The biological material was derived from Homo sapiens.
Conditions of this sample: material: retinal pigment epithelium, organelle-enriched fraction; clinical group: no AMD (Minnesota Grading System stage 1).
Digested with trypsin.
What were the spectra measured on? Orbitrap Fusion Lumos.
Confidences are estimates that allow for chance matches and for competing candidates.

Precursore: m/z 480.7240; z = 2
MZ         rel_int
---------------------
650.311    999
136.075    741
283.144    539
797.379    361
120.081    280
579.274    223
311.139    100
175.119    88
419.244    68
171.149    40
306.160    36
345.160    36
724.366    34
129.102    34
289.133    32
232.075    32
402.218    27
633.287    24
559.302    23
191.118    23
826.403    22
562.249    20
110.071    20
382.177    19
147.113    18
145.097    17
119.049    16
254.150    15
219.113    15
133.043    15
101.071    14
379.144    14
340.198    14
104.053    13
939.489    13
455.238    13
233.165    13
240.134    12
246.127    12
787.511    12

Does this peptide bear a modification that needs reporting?
Yes. To be listed: carbamidomethylation on C4.

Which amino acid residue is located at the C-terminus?
The residue is arginine (R).

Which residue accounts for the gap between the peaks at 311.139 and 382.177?
The distance between the peaks is 71.038, which fits the residue mass of alanine (A), 71.037.

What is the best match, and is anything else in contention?
- YFAC(cam)LMR - confident

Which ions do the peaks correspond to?
175.119 (y1), 306.160 (y2), 419.244 (y3), 579.274 (y4), 650.311 (y5), 797.379 (y6), 311.139 (b2), 382.177 (b3), 289.133 (y2-NH3), 402.218 (y3-NH3), 562.249 (y4-NH3), 633.287 (y5-NH3), 283.144 (a2), 191.118 (int(FA-CO)), 219.113 (int(FA)), 232.075 (int(AC(cam))), 345.160 (int(AC(cam)L)), 379.144 (int(FAC(cam))), 104.053 (immonium M), 120.081 (immonium F), 133.043 (immonium C(cam)), 136.075 (immonium Y)

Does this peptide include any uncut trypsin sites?
The peptide contains none.